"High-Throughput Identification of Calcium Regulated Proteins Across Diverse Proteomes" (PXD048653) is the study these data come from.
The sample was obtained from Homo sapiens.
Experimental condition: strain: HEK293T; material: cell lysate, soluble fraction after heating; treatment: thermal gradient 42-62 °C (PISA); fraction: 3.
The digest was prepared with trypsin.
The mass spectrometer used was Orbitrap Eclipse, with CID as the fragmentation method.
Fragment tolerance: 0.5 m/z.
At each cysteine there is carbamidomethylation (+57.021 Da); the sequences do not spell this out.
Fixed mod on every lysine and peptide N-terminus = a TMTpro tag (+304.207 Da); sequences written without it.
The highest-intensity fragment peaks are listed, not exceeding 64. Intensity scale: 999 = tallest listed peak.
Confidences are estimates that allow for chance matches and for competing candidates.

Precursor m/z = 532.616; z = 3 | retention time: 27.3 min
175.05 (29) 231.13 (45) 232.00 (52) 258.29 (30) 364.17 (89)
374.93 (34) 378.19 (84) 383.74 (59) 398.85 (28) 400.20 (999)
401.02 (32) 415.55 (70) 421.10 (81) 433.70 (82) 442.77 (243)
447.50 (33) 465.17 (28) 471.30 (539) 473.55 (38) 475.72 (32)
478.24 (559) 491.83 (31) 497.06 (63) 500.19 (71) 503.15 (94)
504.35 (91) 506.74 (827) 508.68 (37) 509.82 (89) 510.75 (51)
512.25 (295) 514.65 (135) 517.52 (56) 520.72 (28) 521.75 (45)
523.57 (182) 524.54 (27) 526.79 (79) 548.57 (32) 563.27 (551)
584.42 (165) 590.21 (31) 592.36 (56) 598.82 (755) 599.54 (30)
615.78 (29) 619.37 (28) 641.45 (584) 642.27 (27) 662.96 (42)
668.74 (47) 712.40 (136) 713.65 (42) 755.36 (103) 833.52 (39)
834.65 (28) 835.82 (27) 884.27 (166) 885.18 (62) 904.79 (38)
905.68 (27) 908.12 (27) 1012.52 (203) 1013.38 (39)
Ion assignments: y1 at 175.05, a1 or b4²⁺ at 378.19, y3 at 400.20, y3 iso1 at 401.02, y8²⁺ at 421.10, b5²⁺ at 442.77, y4 at 471.30, b6²⁺ at 478.24, y9²⁺ at 503.15, b7²⁺ at 506.74, b8²⁺ at 563.27, y5 at 584.42, b3 at 592.36, b9²⁺ at 598.82, y6 at 641.45, y6 iso1 at 642.27, y7 at 712.40, b4 at 755.36, b7 at 1012.52, b7 iso1 at 1013.38
Best candidate: TEGYEAGLAPQR
Confidence in the match: 99%
Mods: only the fixed ones | Formula: C63[13C]7H111N17[15N]2O23 | Explained intensity: 70% | Protein match: Zinc finger protein ZPR1 (ZPR1, O75312) | Position in protein: 448-459 | Organism: Homo sapiens